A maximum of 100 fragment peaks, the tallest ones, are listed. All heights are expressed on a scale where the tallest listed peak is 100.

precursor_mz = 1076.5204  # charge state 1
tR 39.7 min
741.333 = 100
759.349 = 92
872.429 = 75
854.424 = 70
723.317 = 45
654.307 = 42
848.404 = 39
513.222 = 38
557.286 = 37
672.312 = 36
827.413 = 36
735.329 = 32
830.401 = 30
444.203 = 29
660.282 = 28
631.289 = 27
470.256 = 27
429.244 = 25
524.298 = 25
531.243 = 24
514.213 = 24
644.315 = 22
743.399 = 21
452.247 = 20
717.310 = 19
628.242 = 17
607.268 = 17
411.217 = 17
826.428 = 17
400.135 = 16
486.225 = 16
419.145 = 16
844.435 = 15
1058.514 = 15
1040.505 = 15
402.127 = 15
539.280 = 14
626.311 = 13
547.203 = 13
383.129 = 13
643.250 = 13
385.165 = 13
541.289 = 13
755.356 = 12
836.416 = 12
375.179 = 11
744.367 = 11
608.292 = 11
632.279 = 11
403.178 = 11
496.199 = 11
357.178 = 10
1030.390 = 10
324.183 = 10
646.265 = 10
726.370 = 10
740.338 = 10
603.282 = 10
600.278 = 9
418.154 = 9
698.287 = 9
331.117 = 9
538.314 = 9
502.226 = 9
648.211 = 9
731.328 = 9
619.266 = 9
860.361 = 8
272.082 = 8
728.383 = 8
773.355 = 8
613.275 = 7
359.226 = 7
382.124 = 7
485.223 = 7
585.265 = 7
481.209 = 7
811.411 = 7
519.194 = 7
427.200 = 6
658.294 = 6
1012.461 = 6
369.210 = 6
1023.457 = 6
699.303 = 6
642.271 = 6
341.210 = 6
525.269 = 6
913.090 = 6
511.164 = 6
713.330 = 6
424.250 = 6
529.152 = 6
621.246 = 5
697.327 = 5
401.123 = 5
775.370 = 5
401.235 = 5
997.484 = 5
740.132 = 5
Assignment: EVIQSDSLW (prob. 99%)
PTMs: none; Intensity explained: 46%; Protein: Protein disulfide-isomerase A6 (PDIA6, Q15084); Order not shown by the fragments: E1-V2
Fragment assignments: int QSD (331.117), int VIQ (341.210), int SDSL (403.178), int QSDS (418.154), int IQSD (444.203), b4-H2O (452.247), b4 (470.256), y4-H2O (502.226), b5-H2O (539.280), b5 (557.286), y5 (607.268), a6 (644.315), b6-H2O (654.307), b6 (672.312), y6-H2O (717.310), y6 (735.329), b7-H2O (741.333), b7 (759.349), y7-H2O (830.401), a8 (844.435), y7 (848.404), b8-H2O (854.424), b8 (872.429), prec-H2O (1058.514)

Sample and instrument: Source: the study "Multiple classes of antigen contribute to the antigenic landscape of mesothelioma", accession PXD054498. The material is from Homo sapiens. The analysis was done without digesting the sample with a protease. Acquired on Bruker Daltonics timsTOF series.